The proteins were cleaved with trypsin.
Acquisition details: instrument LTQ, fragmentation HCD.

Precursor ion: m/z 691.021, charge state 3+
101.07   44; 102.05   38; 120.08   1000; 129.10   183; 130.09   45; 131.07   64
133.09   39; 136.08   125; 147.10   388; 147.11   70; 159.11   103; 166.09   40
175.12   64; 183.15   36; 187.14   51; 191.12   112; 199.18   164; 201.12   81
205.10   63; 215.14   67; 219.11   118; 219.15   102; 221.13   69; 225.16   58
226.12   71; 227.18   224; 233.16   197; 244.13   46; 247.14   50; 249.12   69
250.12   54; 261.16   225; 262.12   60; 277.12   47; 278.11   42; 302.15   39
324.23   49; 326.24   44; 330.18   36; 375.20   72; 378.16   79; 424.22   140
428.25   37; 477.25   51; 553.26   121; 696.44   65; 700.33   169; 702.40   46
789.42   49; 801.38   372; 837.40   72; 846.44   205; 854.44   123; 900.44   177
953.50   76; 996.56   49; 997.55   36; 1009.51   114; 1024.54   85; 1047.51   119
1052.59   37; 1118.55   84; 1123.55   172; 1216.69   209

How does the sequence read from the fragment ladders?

With m/z 691.021 and charge 3+, the precursor has a neutral mass of 2070.041 Da.

y series from the C-terminal end, starting value H2O + H+ (19.018):
y1 147.11: +128.09 = K
y2 261.16: +114.05 = N
y3 424.22: +163.06 = Y
y4 553.26: +129.04 = E
y5 700.33: +147.07 = F
y6 801.38: +101.05 = T
y7 900.44: +99.06 = V
y8 1047.51: +147.07 = F
y9 1118.55: +71.04 = A
From the final y ion to the full peptide (MH+): 952.50 = a gap, left open

Start at 1.007 (a proton) and follow the b series from the N-terminus:
b2 227.18: +226.17 = perhaps L/I + L/I
b3 326.24: +99.06 = V
b? 854.44: +528.20 = a gap, left open
b? 953.50: +99.06 = V
b? 1024.54: +71.04 = A

From these steps alone: <226.17>V<528.20>VAFVTFEYNK.

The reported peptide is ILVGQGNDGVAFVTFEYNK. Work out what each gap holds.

226.17 = IL (calculated 226.168)
528.20 = GQGNDG (calculated 528.193)
The peptide's calculated mass is 2070.042 Da.

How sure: very high, 99%
Marked peaks: {"imm Q": 101.07, "imm E": 102.05, "imm F": 120.08, "y1-H2O": 129.10, "y1-NH3": 130.09, "imm Y": 136.08, "y1": 147.11, "AF-CO internal": 191.12, "a2": 199.18, "VT internal": 201.12, "AF internal": 219.11, "FV-CO internal": 219.15, "TF-CO internal": 221.13, "b2": 227.18, "y2-NH3": 244.13, "FV internal": 247.14, "TF internal": 249.12, "YN-CO internal": 250.12, "y2": 261.16, "FE internal": 277.12, "YN internal": 278.11, "b3": 326.24, "GVAF internal": 375.20, "TFE internal": 378.16, "y3": 424.22, "y4": 553.26, "y5": 700.33, "y6": 801.38, "b9-NH3": 837.40, "b9": 854.44, "y7": 900.44, "b10": 953.50, "b11": 1024.54, "y8": 1047.51, "y9": 1118.55}